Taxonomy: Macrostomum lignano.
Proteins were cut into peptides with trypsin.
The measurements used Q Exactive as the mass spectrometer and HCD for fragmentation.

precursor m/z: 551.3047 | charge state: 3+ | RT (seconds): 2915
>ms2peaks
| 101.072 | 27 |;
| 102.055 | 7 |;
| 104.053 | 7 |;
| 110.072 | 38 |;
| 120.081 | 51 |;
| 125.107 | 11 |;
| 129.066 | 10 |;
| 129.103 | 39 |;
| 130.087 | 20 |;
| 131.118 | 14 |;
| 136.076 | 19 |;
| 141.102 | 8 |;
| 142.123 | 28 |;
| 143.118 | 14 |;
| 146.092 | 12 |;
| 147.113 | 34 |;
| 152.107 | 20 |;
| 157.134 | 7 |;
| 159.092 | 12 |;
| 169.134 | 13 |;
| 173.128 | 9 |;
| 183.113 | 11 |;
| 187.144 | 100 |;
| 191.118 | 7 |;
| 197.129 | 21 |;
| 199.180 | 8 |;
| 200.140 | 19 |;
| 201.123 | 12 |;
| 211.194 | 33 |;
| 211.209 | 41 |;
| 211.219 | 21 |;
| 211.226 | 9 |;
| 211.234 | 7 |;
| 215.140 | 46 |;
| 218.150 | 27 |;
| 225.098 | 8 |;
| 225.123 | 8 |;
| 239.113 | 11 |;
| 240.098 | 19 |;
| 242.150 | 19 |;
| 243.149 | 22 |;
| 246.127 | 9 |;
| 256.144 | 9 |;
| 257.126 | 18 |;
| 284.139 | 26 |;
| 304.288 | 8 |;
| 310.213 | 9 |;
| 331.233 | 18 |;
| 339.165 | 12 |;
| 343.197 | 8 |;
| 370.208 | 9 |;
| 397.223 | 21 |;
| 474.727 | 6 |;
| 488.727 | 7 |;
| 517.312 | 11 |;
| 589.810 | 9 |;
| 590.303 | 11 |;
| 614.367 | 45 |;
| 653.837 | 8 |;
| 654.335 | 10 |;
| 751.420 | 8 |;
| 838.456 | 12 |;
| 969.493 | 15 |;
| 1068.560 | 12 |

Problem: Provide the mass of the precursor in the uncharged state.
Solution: The m/z less the proton mass (1.00728), all multiplied by 3, is 1650.892 Da.

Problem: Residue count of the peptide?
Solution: 14 residues in total.

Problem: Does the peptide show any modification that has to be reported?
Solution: No, none.

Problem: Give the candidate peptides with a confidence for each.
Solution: {"LTIQQVMSHPWIAK": "99%"}

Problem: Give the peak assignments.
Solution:
ion	m/z
imm Q	101.07
imm M	104.05
imm H	110.07
y1-H2O	129.10
y1-NH3	130.09
y1	147.11
imm W	159.09
a2	187.14
b2-H2O	197.13
y2-H2O	200.14
y2-NH3	201.12
b2	215.14
y2	218.15
internal SH	225.10
internal IQ	242.15
internal PW-CO	256.14
internal QQ	257.13
internal PW	284.14
b3-H2O	310.21
y3	331.23
internal TIQ	343.20
internal IQQ	370.21
internal PWI	397.22
y4	517.31
y10-H2O^2+	589.81
y10-NH3^2+	590.30
y5	614.37
y11-H2O^2+	653.84
y11-NH3^2+	654.34
y6	751.42
y7	838.46
y8	969.49
y9	1068.56

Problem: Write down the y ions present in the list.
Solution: y1, y2, y3, y4, y5, y6, y7, y8 and y9.